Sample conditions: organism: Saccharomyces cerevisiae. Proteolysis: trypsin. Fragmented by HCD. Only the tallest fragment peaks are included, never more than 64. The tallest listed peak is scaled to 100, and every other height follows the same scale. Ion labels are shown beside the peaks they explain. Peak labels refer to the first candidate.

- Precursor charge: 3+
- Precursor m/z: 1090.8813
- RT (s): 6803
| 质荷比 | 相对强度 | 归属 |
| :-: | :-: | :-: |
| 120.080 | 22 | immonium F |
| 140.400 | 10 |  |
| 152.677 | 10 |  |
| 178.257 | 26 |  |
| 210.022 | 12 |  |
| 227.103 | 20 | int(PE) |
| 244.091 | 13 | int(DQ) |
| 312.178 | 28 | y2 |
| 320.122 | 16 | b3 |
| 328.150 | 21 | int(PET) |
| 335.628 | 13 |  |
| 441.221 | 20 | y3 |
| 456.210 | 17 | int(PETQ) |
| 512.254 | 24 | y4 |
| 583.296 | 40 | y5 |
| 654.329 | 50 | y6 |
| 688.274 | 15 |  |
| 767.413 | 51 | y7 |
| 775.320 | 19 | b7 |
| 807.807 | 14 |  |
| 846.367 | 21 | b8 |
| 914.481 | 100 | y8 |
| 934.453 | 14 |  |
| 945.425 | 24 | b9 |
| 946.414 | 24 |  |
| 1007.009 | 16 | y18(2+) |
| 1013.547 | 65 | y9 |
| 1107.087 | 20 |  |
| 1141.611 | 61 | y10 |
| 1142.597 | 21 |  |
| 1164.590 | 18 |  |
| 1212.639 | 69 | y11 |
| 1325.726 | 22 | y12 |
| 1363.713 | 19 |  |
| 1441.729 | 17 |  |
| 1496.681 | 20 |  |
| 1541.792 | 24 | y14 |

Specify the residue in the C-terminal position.
Arginine [R].

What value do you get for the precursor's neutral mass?
3269.622 Da, calculated as (m/z − 1.00728) × 3.

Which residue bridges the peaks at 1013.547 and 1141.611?
A difference of 128.064 is observed; it matches glutamine (Q), residue mass 128.059.

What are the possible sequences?
  FGDPETQAVLSLLDDQTDLAQVFLAAAEHR (prob. 99%)

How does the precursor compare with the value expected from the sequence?
The expected m/z is 1090.8808, making the error +0.5 ppm.

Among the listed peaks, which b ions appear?
b3, b7, b8 and b9.

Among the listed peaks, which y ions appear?
y2, y3, y4, y5, y6, y7, y8, y9, y10, y11, y12, y14 and y18.